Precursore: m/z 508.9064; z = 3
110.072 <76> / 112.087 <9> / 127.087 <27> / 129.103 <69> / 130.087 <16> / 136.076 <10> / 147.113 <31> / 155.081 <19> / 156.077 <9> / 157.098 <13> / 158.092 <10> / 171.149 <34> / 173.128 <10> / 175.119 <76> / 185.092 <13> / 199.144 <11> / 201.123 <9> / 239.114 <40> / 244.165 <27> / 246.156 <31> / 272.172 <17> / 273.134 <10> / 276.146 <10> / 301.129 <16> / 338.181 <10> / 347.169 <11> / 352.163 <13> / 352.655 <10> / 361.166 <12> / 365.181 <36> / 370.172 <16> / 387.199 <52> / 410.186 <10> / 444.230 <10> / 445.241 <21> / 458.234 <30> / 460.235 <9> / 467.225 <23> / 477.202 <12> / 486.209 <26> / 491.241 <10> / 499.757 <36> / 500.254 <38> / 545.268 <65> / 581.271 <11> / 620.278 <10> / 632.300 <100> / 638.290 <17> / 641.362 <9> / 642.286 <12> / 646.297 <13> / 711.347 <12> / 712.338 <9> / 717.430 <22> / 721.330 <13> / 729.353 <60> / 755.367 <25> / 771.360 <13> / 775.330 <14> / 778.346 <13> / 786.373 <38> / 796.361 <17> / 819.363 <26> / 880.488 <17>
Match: HTVENGTGPSSAPDR
How sure: almost certain
PTMs: none | Chemical formula: C61H97N21O25 | Precursor mass error: +0.6 ppm | Share of listed intensity explained: 56% | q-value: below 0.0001 | Protein match: Sodium/potassium/calcium exchanger 3 (Slc24a3, Q99PD7) | Residues: 378-392 | Order not shown by the fragments: H1-T2, P13-D14
Annotated peaks: [(110.072, "H immonium"), (112.087, "R-17 immonium"), (127.087, "int GP-28"), (155.081, "int GP"), (157.098, "int PS-28"), (158.092, "y1-17"), (173.128, "int TV-28"), (175.119, "y1"), (185.092, "int PS"), (201.123, "int TV"), (239.114, "b2"), (338.181, "b3"), (361.166, "b7-18^2"), (365.181, "y7^2"), (370.172, "b7^2"), (387.199, "y3"), (458.234, "y4"), (467.225, "b4"), (545.268, "y5"), (581.271, "b5"), (620.278, "b6-18"), (632.300, "y6"), (638.290, "b6"), (711.347, "y7-18"), (721.330, "b7-18"), (729.353, "y7"), (778.346, "b8-18"), (786.373, "y8"), (796.361, "b8")]

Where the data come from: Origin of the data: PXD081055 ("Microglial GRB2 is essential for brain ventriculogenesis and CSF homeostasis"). Taxon: Mus musculus. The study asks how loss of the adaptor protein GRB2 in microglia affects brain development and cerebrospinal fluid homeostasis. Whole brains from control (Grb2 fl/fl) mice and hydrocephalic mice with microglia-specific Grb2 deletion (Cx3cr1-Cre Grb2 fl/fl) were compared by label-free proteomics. Recorded for this sample: material: whole brain; genotype: wild type (Grb2 fl/fl control). Digestion of the proteins employed trypsin. Precursors were fragmented using HCD; instrument: Q Exactive Plus.